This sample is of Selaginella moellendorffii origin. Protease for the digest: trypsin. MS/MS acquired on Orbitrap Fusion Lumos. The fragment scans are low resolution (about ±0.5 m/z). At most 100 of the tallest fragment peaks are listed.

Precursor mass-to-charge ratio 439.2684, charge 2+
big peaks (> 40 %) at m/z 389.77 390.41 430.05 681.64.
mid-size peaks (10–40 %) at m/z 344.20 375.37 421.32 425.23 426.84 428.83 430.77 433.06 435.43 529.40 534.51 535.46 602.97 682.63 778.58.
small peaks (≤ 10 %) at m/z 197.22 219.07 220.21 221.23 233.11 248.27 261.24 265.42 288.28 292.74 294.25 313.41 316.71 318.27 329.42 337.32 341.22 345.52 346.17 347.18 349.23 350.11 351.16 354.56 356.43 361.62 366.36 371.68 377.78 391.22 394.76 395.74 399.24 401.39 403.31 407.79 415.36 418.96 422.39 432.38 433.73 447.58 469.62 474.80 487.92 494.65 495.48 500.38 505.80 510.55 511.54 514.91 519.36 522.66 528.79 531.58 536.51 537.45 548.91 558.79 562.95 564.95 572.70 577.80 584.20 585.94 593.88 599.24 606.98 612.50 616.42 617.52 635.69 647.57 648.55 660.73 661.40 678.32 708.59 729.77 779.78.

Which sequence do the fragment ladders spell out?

A precursor at m/z 439.2684 with charge 2+ means a neutral mass of 876.522 Da.

For the y series, read from the C-terminus and start from water plus a proton (19.018):
y2 288.28: +269.26 = a gap (could be L/I + R, in either order)
y3 435.43: +147.15 = F
y4 534.51: +99.08 = V
y5 681.64: +147.13 = F
y6 778.58: +96.94 = P
The whole peptide (MH+) lies 98.95 above the last y ion, matching V

b ions: N-terminus first, starting mass one proton (1.007):
b2 197.22: +196.21 = a gap (could be P + V, in either order)
b3 344.20: +146.98 = F

These steps get as far as VPFVF[269.26], leaving the gaps open.

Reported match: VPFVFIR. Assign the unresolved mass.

- IR: calculated 269.185, observed 269.26
Its calculated mass is 876.522 Da, and the precursor gives 876.522.

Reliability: 0.90
Assignments: 288.28 is y2, 435.43 is y3, 534.51 is y4, 681.64 is y5, 778.58 is y6, 389.77 is y6²⁺, 197.22 is b2, 344.20 is b3, 430.05 is prec-H2O²⁺, 682.63 is y5 isotope